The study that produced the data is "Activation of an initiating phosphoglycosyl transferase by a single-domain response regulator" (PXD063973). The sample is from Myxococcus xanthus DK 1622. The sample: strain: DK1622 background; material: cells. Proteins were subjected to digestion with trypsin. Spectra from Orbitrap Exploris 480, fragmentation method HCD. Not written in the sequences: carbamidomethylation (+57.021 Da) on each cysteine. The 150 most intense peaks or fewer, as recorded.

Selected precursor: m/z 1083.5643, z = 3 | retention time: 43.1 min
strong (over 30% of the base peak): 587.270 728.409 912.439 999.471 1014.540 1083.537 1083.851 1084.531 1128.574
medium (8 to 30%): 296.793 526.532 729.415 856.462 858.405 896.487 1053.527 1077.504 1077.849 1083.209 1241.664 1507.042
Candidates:
#1 ALTDGEPEVSPLGPFAVVDILNGTQPSVAAQR	90%
Modified residues: none
Elemental formula: C143H230N38O48
Calculated mass: 3247.6725 Da
Precursor mass error: -0.4 ppm
Explained intensity: 48%
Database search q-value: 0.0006
Source protein: Uncharacterized protein (MXAN_3701, Q1D636)
Protein positions: 188-219
Measured neutral mass: 3247.671 Da
Residues whose order the peaks leave open: A1-E6, P7-V9, P11-I20, G23-T24, P26-R32
Annotated peaks: 728.409 is y7 | 587.270 is b6 | 1128.574 is y11 | 999.471 is b10 | 1014.540 is y10 | 912.439 is b9 | 729.415 is y7 isotope | 856.462 is y8 | 1241.664 is y12